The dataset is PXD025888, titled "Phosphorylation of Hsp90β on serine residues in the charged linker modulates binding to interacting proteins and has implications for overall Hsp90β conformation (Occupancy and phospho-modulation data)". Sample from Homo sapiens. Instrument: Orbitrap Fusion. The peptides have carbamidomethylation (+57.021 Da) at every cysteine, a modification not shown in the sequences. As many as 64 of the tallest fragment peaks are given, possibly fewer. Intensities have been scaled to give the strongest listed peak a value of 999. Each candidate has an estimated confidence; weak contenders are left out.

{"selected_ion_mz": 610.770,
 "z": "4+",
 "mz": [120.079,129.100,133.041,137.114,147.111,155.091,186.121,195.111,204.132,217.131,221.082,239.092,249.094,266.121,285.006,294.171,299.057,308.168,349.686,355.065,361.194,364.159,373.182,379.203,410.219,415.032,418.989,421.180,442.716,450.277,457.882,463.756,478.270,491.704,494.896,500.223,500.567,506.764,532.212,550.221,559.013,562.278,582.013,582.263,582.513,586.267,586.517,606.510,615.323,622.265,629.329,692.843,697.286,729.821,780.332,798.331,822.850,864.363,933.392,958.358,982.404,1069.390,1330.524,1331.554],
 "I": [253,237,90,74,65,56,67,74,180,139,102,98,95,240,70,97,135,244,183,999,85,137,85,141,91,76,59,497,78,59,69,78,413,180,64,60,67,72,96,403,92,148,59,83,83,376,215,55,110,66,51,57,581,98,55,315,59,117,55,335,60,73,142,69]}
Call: HQLVHT[Phospho]GEKPFQCTFEGCGK
Reliability: very high, 99%
Mods: phosphorylation on T6
Formula: C102H155N30O34PS2
Calculated mass: 2439.0501 Da
Share of listed intensity explained: 68%
Neutral mass: 2439.051 Da
Order not fixed by the main ion series: H1-Q2, G7-E8, P10-Q12
Peak identities: 120.079 -> imm. F, 129.100 -> y1-18, 133.041 -> imm. C(cam), 147.111 -> y1, 186.121 -> y2-18, 204.132 -> y2, 249.094 -> b2-17, 266.121 -> b2, 308.168 -> b5^2+, 349.686 -> b6-98^2+, 361.194 -> b3-18, 364.159 -> y3, 373.182 -> internal-PFQ, 379.203 -> b3, 421.180 -> y4, 442.716 -> b8-98^2+, 450.277 -> a4, 478.270 -> b4, 491.704 -> b8^2+, 494.896 -> b12^3+, 506.764 -> b9-98^2+, 532.212 -> y5-18, 550.221 -> y5, 586.267 -> precursor-98^4+, 586.517 -> precursor-98^4+ isotope, 606.510 -> precursor-17^4+, 615.323 -> b5, 692.843 -> b12-98^2+, 697.286 -> y6, 729.821 -> y12^2+, 780.332 -> y7-18, 798.331 -> y7, 822.850 -> y14^2+, 864.363 -> y15-98^2+, 958.358 -> y8, 982.404 -> b8, 1069.390 -> y9-17, 1330.524 -> y11